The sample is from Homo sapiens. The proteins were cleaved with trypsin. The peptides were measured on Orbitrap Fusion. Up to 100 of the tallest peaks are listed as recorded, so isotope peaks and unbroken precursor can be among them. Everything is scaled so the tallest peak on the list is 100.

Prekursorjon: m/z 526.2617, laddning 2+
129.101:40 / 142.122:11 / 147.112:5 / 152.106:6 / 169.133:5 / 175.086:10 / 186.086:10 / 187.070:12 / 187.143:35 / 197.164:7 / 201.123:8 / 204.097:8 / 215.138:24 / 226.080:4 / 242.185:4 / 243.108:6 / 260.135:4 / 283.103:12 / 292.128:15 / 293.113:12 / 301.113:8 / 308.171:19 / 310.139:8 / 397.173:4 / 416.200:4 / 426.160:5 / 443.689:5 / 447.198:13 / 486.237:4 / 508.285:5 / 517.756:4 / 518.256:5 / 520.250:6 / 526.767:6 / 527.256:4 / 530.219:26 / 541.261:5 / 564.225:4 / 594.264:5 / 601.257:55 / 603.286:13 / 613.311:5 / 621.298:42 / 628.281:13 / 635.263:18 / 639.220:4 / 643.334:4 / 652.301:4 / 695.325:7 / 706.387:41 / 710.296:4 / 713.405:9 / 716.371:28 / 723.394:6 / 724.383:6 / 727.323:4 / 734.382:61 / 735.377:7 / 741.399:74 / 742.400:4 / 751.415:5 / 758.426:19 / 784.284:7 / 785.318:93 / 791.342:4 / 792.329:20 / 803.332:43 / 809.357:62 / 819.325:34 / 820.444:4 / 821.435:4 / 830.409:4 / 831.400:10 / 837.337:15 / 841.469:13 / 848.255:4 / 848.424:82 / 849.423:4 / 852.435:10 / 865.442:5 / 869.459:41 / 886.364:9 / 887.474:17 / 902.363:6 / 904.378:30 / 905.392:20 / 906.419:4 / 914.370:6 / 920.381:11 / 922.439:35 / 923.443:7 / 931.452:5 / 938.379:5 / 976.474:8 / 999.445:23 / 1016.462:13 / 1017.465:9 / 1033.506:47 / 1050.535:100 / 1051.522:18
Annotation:
y2 204.097
b3 308.171
b5 520.250
b6 621.298
b7 734.382
b8 848.424
b9 976.474
y2-H2O 186.086
y2-NH3 187.070
y3-NH3 301.113
y7-NH3 727.323
b6-H2O 603.286
b7-H2O 716.371
b8-H2O 830.409
b8-NH3 831.400
b8-NH3++ 416.200
a7 706.387
b8 isotope 849.423
Candidates, best first:
* LGHPDTLNQG	0.99
Formula: C44H70N14O16
Share of listed intensity explained: 22%
Backbone bonds with an ion: 6 of 9
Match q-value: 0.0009
Termini: one end was not made by the enzyme